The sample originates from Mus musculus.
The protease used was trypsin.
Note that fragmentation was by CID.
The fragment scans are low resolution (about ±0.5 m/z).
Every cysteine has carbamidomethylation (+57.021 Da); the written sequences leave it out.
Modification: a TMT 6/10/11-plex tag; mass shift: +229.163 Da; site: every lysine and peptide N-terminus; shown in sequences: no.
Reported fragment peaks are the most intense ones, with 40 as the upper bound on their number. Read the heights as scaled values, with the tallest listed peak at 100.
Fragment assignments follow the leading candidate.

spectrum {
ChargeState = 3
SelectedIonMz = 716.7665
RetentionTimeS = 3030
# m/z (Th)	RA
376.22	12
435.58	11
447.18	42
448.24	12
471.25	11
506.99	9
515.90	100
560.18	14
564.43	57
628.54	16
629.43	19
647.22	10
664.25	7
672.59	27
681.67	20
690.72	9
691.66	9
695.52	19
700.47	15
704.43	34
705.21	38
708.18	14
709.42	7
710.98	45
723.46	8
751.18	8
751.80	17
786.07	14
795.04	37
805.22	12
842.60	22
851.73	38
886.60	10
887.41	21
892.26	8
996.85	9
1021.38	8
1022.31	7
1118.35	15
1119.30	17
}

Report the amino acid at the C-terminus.
Lysine (K).

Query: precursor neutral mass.
A neutral mass of 2147.278 Da follows from (m/z − 1.00728) × 3.

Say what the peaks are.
{"y1 +K": 376.22, "y2 +A": 447.18, "y3 +I": 560.18, "y4 +S": 647.22, "y5 +G": 704.43, "y6 +T": 805.22, "y7 +S": 892.26, "y8 +E": 1021.38, "b5(2+)": 471.25, "b6(2+) +A": 506.99, "b7(2+) +D": 564.43, "b9(2+) +ES": 672.59, "b11(2+) +TG": 751.80, "b12(2+) +S": 795.04, "b13(2+) +I": 851.73, "b14(2+) +A": 887.41, "b12-18(2+)": 786.07, "b13-18(2+) or a4": 842.60, "precursor-18(3+)": 710.98, "y2 M+1": 448.24, "y8 M+1": 1022.31}

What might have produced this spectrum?
KGILAADESTGSIAK
P(correct): 99%

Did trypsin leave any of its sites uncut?
missed=1; after K1.

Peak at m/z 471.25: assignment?
Ion: b5(2+). m/z: 471.25. Corresponds to the first 5 residues (KGILA), charge 2+.